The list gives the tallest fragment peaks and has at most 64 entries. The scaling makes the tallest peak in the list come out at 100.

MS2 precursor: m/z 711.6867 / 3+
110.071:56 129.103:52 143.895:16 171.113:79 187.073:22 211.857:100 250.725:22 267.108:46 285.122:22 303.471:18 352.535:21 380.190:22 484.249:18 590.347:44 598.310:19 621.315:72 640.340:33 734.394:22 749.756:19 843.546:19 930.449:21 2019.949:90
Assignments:
484.249,y4
621.315,y5 +H
734.394,y6 +I
2019.949,y18
171.113,b2 +IG
129.103,y1-H2O
187.073,int(GE)
267.108,int(HE)
110.071,imm(H)
Ranking:
  IGEEFGGRDHTTVIHAHEK	0.90
Modified residues: none
Molecular formula: C92H141N29O30
Error: -0.8 ppm
Backbone bonds with an ion: 5 of 18
Protein: Chromosomal replication initiator protein DnaA (dnaA, P05648)
Position in protein: 405-423
Protein's organism: Bacillus subtilis
Observed mass: 2132.038 Da

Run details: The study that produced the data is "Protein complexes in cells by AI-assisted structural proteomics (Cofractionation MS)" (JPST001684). The sample was prepared from Bacillus subtilis subsp. subtilis str. 168. The sample: strain: 168. Proteolysis was carried out with trypsin. Acquired on Q Exactive.